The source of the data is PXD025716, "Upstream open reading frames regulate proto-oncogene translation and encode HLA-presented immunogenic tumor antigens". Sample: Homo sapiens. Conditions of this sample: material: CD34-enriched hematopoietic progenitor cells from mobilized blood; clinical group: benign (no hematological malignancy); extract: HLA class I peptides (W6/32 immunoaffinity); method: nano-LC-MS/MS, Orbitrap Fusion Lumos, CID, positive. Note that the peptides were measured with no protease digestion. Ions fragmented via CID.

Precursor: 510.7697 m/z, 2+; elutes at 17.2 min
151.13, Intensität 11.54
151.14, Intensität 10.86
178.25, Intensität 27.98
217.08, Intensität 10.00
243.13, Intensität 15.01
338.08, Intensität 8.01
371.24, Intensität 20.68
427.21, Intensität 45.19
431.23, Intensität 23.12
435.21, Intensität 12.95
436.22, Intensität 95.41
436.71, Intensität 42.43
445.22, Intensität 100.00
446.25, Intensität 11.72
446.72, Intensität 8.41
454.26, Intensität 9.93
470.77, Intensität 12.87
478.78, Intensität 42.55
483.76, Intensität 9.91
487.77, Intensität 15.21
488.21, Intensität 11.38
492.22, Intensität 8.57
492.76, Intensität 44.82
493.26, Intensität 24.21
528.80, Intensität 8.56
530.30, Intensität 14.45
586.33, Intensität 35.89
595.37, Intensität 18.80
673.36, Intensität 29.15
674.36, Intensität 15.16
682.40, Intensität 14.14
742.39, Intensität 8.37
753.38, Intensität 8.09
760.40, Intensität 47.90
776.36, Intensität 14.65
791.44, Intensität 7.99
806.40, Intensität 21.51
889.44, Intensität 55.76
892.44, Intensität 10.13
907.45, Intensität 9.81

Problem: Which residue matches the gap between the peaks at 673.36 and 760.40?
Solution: The spacing of 87.04 matches serine (S), whose residue mass is 87.03.

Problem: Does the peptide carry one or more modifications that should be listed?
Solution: Modifications to report: none.

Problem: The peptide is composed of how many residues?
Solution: 9 residues long.

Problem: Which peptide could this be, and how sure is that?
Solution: ITRSQSSEL
Est. probability: 0.99

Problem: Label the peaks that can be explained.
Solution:
217.08 → int. SE
243.13 → y2-H2O
371.24 → b3
435.21 → y4
436.22 → b8-H2O^2
436.71 → b8-NH3^2
445.22 → b8^2
586.33 → b5
673.36 → b6
742.39 → b7-H2O
760.40 → b7
806.40 → y7
889.44 → b8
907.45 → y8

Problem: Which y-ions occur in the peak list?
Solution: y4, y7 and y8.